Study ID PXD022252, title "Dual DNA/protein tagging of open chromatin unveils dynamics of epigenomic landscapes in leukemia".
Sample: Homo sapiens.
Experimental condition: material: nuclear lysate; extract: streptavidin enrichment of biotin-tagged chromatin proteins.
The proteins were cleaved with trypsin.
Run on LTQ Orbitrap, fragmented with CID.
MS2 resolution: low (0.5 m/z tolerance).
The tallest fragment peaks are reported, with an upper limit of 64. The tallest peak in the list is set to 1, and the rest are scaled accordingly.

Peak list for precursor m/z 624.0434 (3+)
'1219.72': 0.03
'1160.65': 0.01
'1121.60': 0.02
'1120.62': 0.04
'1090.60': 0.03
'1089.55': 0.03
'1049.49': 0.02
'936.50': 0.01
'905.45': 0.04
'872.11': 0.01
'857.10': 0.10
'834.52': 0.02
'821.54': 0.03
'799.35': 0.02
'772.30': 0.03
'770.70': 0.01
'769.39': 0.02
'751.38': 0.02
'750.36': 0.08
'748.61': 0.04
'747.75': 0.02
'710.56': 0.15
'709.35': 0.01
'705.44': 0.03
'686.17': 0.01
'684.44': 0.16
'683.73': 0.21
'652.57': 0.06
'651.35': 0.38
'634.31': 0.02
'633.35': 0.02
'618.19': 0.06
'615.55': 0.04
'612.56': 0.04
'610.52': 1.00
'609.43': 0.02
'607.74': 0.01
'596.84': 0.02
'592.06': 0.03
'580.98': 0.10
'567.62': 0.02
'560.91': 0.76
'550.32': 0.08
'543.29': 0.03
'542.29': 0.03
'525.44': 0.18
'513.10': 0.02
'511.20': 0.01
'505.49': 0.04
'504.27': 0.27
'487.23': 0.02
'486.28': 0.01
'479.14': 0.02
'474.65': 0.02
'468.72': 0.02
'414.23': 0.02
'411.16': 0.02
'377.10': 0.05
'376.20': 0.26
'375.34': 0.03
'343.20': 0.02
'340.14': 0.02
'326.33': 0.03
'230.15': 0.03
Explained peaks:
326.33: y3++
343.20: b1
376.20: y1
377.10: y1 M+1
414.23: b2
468.72: b7++
487.23: y2-NH3
504.27: y2
525.44: b8++
542.29: b3
560.91: b9++
580.98: y8++
610.52: b10++
634.31: y3-NH3
651.35: y3
683.73: b11++
710.56: b5
750.36: y4
751.38: y4 M+1
821.54: y5
936.50: b7
1120.62: b9
1121.60: b9 M+1
1160.65: y8
1219.72: b10
Top hit: [+229.1629]-LAQPAPELAVFQK[+229.1629] (confidence 0.99)
Modifications: a TMT 6/10/11-plex tag on the N-terminus and a TMT 6/10/11-plex tag on K13
Theoretical neutral mass: 1869.1130 Da
Precursor error: -2.5 ppm
Share of listed intensity explained: 75%
Bonds covered: 10 of 12
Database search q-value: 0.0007
Order not fixed by the main ion series: P4-A5, P6-E7